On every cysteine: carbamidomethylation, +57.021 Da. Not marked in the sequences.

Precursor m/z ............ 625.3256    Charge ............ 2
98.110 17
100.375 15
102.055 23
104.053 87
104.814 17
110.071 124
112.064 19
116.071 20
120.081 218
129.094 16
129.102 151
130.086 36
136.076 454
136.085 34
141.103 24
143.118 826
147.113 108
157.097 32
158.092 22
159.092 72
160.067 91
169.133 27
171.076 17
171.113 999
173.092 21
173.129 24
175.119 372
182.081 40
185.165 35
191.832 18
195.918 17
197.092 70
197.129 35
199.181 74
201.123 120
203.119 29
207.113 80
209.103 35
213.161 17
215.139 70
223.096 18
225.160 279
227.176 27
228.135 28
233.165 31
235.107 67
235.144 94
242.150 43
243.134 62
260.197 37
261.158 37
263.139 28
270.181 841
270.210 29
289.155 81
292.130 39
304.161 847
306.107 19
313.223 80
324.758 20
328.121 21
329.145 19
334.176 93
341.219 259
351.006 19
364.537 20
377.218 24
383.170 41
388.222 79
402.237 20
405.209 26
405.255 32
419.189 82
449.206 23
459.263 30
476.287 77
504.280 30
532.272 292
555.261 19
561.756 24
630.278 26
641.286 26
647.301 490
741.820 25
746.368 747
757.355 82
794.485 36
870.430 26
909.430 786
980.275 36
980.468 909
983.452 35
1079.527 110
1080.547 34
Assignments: {"171.113": "b2+", "980.468": "y8+", "304.161": "y2+", "270.181": "b3+", "143.118": "a2+", "909.430": "y7+", "746.368": "y6+", "647.301": "y5+", "136.076": "imm. Y", "175.119": "y1+", "532.272": "y4+", "341.219": "b4+", "1079.527": "y9+", "235.144": "int. YV-CO", "334.176": "int. VAY", "419.189": "y3+", "207.113": "int. AY-CO", "313.223": "a4+", "476.287": "a5+", "235.107": "int. AY", "185.165": "int. LV-CO", "504.280": "b5+", "263.139": "int. YV", "630.278": "y5-NH3+", "449.206": "int. AYVD", "102.055": "imm. E", "158.092": "y1-NH3+", "213.161": "int. LV"}
Assignment: GLVAYVDLDER - 99%
Modifications: none | Formula: C55H88N14O19 | Precursor mass error: +1.3 ppm | Explained intensity: 74% | Protein match: Heterogeneous nuclear ribonucleoprotein R (HNRNPR, O43390) | Position in protein: 53-63 | Order taken from the database: G1-L2

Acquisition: This one is from Homo sapiens. Peptides were fragmented with HCD.